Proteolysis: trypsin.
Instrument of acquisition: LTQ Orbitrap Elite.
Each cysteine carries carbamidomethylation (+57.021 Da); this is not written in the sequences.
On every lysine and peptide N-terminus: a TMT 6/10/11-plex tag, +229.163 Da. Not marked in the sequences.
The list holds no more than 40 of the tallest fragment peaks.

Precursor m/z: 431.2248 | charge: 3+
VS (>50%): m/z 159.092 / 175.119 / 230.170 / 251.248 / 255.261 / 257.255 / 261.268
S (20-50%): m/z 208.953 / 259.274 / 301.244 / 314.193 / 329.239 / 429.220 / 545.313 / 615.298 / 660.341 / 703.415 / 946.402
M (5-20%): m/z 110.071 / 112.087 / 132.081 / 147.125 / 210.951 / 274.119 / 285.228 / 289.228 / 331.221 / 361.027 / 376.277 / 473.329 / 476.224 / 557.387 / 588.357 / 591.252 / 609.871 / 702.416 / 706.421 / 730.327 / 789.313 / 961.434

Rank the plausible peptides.
VTDDWDRR
Estimated probability: 99%

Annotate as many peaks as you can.
m/z 112.087: R-NH3 immonium
m/z 159.092: W immonium
m/z 175.119: y(1)
m/z 230.170: intact tag
m/z 301.244: a(1)
m/z 314.193: y(2)-NH3
m/z 329.239: b(1)
m/z 331.221: y(2)
m/z 429.220: y(3)-NH3
m/z 545.313: b(3)
m/z 615.298: y(4)-NH3
m/z 660.341: b(4)
m/z 730.327: y(5)-NH3
m/z 946.402: y(7)-NH3